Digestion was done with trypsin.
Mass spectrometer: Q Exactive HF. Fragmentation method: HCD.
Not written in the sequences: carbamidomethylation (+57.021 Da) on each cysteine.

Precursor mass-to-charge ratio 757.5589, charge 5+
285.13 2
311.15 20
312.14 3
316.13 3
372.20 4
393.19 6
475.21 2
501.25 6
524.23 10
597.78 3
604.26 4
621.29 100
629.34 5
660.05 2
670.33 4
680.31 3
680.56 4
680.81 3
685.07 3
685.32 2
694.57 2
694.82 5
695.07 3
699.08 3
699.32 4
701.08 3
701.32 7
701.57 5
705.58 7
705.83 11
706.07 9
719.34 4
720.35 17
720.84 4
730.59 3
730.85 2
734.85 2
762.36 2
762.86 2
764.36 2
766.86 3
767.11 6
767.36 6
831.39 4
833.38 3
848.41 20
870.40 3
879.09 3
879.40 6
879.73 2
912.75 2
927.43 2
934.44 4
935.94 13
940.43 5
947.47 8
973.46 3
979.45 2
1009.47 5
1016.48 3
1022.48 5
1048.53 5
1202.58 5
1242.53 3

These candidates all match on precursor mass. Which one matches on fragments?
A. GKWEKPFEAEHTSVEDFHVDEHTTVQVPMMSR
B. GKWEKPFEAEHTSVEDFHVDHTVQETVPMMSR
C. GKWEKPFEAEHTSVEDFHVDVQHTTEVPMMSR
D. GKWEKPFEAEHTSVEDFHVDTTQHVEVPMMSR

Pick A, GKWEKPFEAEHTSVEDFHVDEHTTVQVPMMSR. Number of matched b and y ions: 20 for A, 14 for B, 14 for C and 14 for D.

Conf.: very strong
Explained peaks: 393.19 = y3, 524.23 = y4, 621.29 = y5, 311.15 = y5²⁺, 720.35 = y6, 848.41 = y7, 947.47 = y8, 1048.53 = y9, 372.20 = b3, 501.25 = b4, 629.34 = b5, 1202.58 = b10, 670.33 = b11²⁺, 720.84 = b12²⁺, 764.36 = b13²⁺, 935.94 = b16²⁺, 1009.47 = b17²⁺, 833.38 = b21³⁺, 912.75 = b23³⁺, 979.45 = b25³⁺, 604.26 = y5-NH3, 831.39 = y7-NH3, 927.43 = b16-NH3²⁺, 285.13 = internal-FH, 316.13 = internal-WE